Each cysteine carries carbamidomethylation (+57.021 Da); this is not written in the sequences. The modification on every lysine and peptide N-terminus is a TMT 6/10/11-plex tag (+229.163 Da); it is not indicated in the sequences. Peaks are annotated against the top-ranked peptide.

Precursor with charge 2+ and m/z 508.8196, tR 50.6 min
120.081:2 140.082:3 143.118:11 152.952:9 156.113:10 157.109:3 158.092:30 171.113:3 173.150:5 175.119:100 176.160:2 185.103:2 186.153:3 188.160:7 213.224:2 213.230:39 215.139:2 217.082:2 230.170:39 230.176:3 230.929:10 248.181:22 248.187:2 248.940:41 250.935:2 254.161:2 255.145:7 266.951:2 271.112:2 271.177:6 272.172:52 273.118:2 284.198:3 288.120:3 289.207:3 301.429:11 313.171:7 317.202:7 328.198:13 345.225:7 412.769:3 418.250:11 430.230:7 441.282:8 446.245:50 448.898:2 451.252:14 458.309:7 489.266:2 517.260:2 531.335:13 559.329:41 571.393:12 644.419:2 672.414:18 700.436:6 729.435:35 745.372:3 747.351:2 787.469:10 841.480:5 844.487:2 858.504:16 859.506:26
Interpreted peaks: y1 175.12 | y3 345.23 | y4 458.31 | y5 571.39 | y6 700.44 | b1 317.20 | b2 446.25 | b3 559.33 | b4 672.41 | b5 729.44 | y1-18 157.11 | y1-17 158.09 | y2-17 271.18 | y3-17 328.20 | y4-17 441.28 | a1 289.21 | a2 418.25 | a3 531.34 | a4 644.42 | LG-28 internal 143.12 | LG internal 171.11 | ILG internal 284.20 | intact tag 230.17
Peptide call: SEILGLR (99%)
Matched intensity: 55%
Source protein: Plakophilin-2 (Pkp2, Q9CQ73)
Location: 188-194
Taxon: Mus musculus
Neutral mass: 1015.625 Da
Order taken from the database: none

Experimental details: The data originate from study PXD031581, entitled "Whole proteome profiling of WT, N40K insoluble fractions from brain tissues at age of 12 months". Derived from Mus musculus. Conditions of this sample: run type: fraction series; material: hippocampus; time: 12 months of age; extract: RIPA-insoluble fraction (8 M urea, 2% SDS); tmt mix: wild type and N40K transgenic; fraction: 15. Proteolysis: trypsin. Instrument: Q Exactive HF (fragmentation by HCD).